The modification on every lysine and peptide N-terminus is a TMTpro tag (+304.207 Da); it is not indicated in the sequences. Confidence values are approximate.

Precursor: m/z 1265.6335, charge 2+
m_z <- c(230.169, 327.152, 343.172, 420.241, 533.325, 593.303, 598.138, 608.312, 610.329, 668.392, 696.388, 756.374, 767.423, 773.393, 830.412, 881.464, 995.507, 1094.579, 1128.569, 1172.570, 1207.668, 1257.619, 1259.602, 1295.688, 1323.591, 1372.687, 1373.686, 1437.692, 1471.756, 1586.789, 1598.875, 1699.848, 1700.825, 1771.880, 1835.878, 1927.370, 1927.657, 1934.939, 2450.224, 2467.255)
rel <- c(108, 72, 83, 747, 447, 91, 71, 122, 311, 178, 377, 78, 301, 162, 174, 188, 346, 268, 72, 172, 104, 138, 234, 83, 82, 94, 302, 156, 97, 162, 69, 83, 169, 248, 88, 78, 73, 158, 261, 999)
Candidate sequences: {"DLYANNVLSGGTTM(ox)YPGIAD(-h2o)R": "moderate"}
Observed mass: 2529.252 Da
Ion assignments: 420.241: b1, 533.325: b2, 696.388: b3, 995.507: b6, 610.329: y6, 767.423: b4, 1094.579: b7, 1259.602: y13-CH4SO, 881.464: b5, 668.392: a3, 1172.570: y12-CH4SO, 773.393: y7, 1207.668: b8, 1471.756: y15-CH4SO, 1372.687: y14-CH4SO, 593.303: y6-NH3, 343.172: y3, 1323.591: y13

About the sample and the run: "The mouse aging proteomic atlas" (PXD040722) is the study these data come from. The sample was sourced from Mus musculus. Experimental condition: strain: C57BL/6J; genotype: wild type; mixed in run: ages 6, 15, 24 and 30 months. Digest: trypsin. Tandem mass spectra were obtained on Orbitrap Fusion Lumos.